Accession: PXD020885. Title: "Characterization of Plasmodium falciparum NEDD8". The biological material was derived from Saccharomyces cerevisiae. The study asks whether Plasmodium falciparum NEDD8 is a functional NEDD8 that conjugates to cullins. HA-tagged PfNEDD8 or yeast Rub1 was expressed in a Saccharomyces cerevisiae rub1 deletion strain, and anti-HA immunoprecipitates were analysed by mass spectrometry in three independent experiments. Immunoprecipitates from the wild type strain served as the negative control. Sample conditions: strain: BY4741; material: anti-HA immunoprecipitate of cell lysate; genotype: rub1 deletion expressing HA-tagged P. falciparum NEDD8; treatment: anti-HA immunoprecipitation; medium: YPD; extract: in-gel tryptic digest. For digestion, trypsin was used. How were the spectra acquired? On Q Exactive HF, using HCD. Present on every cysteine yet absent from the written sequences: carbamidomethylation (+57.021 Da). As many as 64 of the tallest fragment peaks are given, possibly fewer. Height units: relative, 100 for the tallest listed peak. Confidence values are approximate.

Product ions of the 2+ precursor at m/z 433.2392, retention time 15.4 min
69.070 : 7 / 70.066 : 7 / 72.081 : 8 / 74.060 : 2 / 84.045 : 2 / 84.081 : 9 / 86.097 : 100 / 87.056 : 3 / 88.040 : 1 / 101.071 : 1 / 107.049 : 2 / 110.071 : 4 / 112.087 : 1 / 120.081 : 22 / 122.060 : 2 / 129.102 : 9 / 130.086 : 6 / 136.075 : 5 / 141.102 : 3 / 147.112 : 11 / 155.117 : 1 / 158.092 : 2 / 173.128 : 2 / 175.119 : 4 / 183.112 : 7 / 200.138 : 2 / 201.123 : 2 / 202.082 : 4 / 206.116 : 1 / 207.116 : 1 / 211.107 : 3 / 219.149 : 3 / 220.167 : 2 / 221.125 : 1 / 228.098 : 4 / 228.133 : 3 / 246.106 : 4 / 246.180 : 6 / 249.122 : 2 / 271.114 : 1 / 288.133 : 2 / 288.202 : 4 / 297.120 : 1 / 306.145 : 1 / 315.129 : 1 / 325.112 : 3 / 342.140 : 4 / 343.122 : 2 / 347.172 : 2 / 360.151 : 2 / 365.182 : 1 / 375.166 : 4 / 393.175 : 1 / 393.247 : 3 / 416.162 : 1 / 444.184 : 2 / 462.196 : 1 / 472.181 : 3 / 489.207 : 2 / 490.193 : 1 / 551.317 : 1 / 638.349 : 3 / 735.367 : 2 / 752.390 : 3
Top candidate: INSGTFVK
Posterior probability: 90%
Other possibilities: none found
Calculated monoisotopic mass: 864.4705 Da
Precursor error: -7.7 ppm
Neutral mass: 864.464 Da
Fragment assignments: {"immonium L/I": 86.097, "immonium F": 120.081, "y_1": 147.112, "immonium K-NH3": 84.081, "y_1-H2O": 129.102, "immonium V": 72.081, "y_2": 246.180, "y_1-NH3": 130.086, "SGT internal": 246.106, "SGT-H2O internal": 228.098, "NS internal": 202.082, "y_3": 393.247, "immonium N": 87.056, "b_2-NH3": 211.107, "y_6": 638.349, "b_2": 228.133, "y_7": 752.390, "GTF-H2O internal": 288.133, "NSGT internal": 360.151, "immonium T": 74.060, "a_2": 200.138, "y_7-NH3": 735.367, "TF internal": 249.122, "SGTF internal": 393.175, "y_5": 551.317, "GTF internal": 306.145}